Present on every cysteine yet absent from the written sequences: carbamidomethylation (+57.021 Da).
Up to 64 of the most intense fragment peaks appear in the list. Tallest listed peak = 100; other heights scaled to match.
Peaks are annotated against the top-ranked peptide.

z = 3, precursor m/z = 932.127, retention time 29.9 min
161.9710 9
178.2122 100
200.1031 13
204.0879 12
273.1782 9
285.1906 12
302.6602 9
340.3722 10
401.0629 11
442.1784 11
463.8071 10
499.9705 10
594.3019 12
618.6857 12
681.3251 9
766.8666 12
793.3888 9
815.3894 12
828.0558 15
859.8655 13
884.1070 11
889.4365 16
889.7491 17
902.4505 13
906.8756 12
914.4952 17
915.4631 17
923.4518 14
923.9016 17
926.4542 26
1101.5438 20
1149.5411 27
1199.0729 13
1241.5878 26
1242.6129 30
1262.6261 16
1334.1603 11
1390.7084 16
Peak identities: 1149.5411 y9 | 1262.6261 y10 | 1390.7084 y11 | 1241.5878 y21(2+) | 889.4365 y23(3+) | 200.1031 b3 | 594.3019 b7 | 681.3251 b8 | 766.8666 b15(2+) | 902.4505 b18(2+) | 926.4542 precursor-NH3(3+)
Potential peptides:
- AGAISGHSLKQCGHQISACHRDIYK (good, 90%)
Modified residues: only the fixed ones; Formula: C117H188N40O36S2; Theoretical neutral mass: 2793.3551 Da; Share of listed intensity explained: 29%; Bond coverage: 9 of 24; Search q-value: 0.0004

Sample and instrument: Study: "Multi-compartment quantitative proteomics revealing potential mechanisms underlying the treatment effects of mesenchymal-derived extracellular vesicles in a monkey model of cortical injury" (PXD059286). The analysed material came from Macaca mulatta. Digestion was done with trypsin. Instrument: Orbitrap Fusion Lumos (fragmentation by HCD).